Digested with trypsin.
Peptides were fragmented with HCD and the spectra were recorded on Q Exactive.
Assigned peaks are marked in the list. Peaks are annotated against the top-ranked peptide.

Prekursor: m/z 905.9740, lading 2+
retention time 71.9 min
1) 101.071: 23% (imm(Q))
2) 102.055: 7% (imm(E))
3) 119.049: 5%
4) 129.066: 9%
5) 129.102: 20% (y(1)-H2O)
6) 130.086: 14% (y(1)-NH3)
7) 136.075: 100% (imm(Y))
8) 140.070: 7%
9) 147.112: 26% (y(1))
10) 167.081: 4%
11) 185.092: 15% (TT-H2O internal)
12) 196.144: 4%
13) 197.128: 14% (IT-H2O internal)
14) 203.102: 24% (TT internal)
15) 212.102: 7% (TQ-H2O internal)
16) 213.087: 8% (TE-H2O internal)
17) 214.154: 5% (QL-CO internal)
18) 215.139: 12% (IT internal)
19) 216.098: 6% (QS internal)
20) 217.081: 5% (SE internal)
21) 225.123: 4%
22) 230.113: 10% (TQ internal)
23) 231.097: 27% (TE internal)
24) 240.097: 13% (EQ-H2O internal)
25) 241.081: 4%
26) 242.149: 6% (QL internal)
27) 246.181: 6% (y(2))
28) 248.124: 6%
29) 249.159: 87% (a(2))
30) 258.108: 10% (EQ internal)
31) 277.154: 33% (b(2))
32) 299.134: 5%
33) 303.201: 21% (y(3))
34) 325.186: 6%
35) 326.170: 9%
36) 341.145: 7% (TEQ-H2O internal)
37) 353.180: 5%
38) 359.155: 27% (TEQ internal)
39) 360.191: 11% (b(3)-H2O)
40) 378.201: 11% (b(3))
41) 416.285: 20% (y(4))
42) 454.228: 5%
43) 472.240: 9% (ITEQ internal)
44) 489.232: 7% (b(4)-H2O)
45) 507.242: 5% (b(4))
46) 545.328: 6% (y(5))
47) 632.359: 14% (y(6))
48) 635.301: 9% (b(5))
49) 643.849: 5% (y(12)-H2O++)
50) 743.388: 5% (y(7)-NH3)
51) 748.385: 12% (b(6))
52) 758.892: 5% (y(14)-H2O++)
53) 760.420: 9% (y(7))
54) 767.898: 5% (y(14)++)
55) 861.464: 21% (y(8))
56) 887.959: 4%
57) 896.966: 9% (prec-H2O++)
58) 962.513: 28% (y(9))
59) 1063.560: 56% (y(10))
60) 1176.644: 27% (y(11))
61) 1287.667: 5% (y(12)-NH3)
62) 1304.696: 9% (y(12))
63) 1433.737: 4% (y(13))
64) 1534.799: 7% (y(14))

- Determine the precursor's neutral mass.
  First m/z − 1.00728, then × 2: 1809.933 Da.

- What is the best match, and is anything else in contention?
  1. YITEQLTTTQSELGVK (confident)

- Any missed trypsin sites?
  No site was missed.

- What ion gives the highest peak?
  The signal at m/z 136.075 is annotated imm(Y): the immonium ion of tyrosine.

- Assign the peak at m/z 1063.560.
  For m/z 1063.560, the assignment is y(10): the last 10 residues (TTTQSELGVK), charge 1+.

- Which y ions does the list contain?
  y1, y2, y3, y4, y5, y6, y7, y8, y9, y10, y11, y12, y13 and y14.